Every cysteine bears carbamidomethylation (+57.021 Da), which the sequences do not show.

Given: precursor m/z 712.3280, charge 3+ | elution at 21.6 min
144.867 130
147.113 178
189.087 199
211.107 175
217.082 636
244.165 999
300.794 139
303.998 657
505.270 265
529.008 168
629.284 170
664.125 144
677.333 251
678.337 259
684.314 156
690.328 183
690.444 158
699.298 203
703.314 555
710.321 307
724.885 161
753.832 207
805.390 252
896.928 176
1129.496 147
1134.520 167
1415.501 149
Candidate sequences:
1. SELGNQSPSTSNQQM[+15.9949]TGQPK: 0.90
Modified residues: oxidation on M15
Calculated monoisotopic mass: 2133.9597 Da
Share of listed intensity explained: 50%
Backbone bonds with an ion: 8 of 19
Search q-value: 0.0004
Protein: Torsin-1A-interacting protein 1 (TOR1AIP1, F1N4E5)
Residues: 326-345
Protein's organism: Bos taurus
Order taken from the database: S1-E2, L3-Q6, P8-T10, S11-Q13, M15-Q18
Peak annotations:
144.867 130 unknown
147.113 178 y1
189.087 199 a2
211.107 175 unknown
217.082 636 b2
244.165 999 y2
300.794 139 unknown
303.998 657 unknown
505.270 265 unknown
529.008 168 unknown
629.284 170 b6
664.125 144 unknown
677.333 251 y6
678.337 259 unknown
684.314 156 unknown
690.328 183 unknown
690.444 158 unknown
699.298 203 b7-17
703.314 555 unknown
710.321 307 y13^2
724.885 161 unknown
753.832 207 y14^2
805.390 252 y7
896.928 176 unknown
1129.496 147 unknown
1134.520 167 y10
1415.501 149 unknown

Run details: The origin of the sample is Bos taurus. Experimental condition: material: hypothalamic arcuate nucleus. Digestion enzyme: trypsin. Fragmentation by HCD; spectra measured on Q Exactive HF.